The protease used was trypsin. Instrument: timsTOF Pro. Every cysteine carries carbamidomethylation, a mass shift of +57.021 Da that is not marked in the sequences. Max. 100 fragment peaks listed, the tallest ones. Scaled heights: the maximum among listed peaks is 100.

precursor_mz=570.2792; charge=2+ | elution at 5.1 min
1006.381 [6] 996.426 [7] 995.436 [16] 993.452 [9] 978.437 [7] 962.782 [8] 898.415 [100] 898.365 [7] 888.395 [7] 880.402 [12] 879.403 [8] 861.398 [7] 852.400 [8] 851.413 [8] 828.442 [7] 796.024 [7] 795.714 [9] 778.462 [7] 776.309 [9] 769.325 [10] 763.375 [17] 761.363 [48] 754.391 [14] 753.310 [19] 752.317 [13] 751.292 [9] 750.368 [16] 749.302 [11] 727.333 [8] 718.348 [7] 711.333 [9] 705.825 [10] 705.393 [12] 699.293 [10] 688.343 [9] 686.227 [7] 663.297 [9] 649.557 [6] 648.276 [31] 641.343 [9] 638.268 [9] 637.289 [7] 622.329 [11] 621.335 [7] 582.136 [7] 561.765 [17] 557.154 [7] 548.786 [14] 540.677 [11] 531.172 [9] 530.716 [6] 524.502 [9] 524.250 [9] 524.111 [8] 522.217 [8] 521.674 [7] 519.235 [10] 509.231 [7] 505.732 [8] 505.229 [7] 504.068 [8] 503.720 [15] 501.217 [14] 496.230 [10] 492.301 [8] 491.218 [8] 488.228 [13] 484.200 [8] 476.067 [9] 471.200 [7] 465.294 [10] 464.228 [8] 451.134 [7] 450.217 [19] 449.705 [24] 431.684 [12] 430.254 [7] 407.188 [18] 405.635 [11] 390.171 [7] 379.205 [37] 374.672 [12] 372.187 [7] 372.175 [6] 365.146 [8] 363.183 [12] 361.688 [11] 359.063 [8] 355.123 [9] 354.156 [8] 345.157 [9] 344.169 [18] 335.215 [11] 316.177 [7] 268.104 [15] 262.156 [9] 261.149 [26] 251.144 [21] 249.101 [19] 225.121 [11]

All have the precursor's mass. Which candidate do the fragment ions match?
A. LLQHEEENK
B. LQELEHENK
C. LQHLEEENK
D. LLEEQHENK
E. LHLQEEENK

It is C, LQHLEEENK.

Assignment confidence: 0.99
Fragment ions: {"b2-NH3": 225.121, "y2": 261.149, "y6-H2O++": 372.175, "y3-H2O": 372.187, "b3": 379.205, "y7++": 449.705, "b8-H2O++": 488.228, "int(LEEE)": 501.217, "y8-NH3++": 505.229, "y8-NH3++ 13C": 505.732, "int(HLEE)": 509.231, "y4": 519.235, "p-NH3++": 561.765, "b5": 621.335, "y5": 648.276, "b6": 750.368, "y6": 761.363, "a7": 851.413, "b7-H2O": 861.398, "b7": 879.403, "y7-H2O": 880.402, "y7": 898.415, "b8": 993.452}